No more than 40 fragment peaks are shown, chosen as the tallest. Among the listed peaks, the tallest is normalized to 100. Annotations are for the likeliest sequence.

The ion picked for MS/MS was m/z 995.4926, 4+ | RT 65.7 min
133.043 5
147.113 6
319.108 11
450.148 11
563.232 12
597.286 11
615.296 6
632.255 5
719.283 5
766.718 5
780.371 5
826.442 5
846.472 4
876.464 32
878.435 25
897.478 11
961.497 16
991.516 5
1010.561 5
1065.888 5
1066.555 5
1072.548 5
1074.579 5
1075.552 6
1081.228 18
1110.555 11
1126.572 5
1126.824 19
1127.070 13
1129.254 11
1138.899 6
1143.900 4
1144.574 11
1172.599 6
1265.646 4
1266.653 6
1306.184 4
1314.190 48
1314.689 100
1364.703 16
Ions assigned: imm(C(cam)) = 133.043; y(1) = 147.113; b(3) = 319.108; b(4) = 450.148; b(5) = 563.232; internal PESSLT = 615.296; b(6)-H2O = 632.255; b(7)-H2O = 719.283; y(7) = 826.442; y(24)+++ = 876.464; y(8) = 897.478; y(9) = 1010.561; y(19)++ = 1066.555; y(30)+++ = 1081.228; y(24)++ = 1314.190; y(24)++ M+1 = 1314.689; y(25)++ = 1364.703
Proposed sequence: SAC(cam)MLSSPESSLTPPLSTNLHLESELDALASLENHVK isolated at M+1
Match confidence: 0.90
Calculated monoisotopic mass: 3976.9398 Da
Matched intensity: 61%
Bond coverage: 11 of 36
Protein: E3 ubiquitin-protein ligase TRIM33 (TRIM33, Q9UPN9)
Position in protein: 803-839
Protein's organism: Homo sapiens
Precursor neutral mass: 3977.941 Da (M+1 peak)
Order taken from the database: S1-C3, P8-L12, P14-T18, N19-A28, S31-V36

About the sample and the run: The sample was prepared from Homo sapiens. The sample: strain: U2OS; material: cells; method: Q Exactive HF; fraction: F5. The sample was digested using trypsin. The fragmentation method was HCD.